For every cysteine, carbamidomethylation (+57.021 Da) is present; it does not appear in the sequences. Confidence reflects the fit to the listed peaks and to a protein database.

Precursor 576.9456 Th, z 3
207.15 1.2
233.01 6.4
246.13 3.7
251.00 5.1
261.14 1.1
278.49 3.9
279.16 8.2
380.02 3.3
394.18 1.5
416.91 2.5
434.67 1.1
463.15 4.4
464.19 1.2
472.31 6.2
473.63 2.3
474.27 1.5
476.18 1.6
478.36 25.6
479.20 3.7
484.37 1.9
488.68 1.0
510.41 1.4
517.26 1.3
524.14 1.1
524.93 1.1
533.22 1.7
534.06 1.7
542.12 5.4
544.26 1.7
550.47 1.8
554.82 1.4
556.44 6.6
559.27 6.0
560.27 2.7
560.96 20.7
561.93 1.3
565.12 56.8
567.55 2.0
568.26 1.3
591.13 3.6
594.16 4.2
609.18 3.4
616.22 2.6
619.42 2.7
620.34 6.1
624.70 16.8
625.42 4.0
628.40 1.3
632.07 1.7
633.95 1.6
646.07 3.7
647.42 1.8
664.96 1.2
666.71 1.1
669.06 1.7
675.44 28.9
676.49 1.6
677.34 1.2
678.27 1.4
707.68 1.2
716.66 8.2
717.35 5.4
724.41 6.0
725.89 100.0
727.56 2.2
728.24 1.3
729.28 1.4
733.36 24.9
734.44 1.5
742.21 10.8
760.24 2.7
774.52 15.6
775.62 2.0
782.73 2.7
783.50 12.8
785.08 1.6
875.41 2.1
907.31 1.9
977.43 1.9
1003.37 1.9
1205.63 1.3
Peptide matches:
  YDTTQGRFNGDVEVK (near certain, 99%)
Elemental formula: C74H113N21O27
Bond coverage: 7 of 14
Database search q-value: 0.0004
Protein match: Glyceraldehyde-3-phosphate dehydrogenase (C8U37_105161, A0A2T5IN64)
Position in protein: 47-61
Species: Trichococcus patagoniensis
Measured neutral mass: 1727.815 Da
Annotation:
* 246.13 = y2
* 760.24 = y7
* 560.96 = y10^2
* 624.70 = y11^2
* 675.44 = y12^2
* 725.89 = y13^2
* 783.50 = y14^2
* 279.16 = b2
* 380.02 = b3
* 609.18 = b5
* 742.21 = b13^2
* 478.36 = y13-H2O^3
* 774.52 = y14-H2O^2
* 463.15 = b4-H2O
* 619.42 = b11-H2O^2
* 733.36 = b13-H2O^2
* 251.00 = a2
* 464.19 = b4-H2O 13C

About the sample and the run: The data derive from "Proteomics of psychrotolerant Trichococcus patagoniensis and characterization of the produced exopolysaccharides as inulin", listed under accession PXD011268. The analysed material came from Trichococcus patagoniensis. Conditions of this sample: strain: DSM 18806T; material: cells; treatment: growth at 30 °C; extract: French press lysate, in-gel tryptic digest; fraction: gel slice c. The proteins were cleaved with trypsin. Fragmentation by CID; spectra measured on LTQ Orbitrap. The fragment scans are low resolution (about ±0.5 m/z).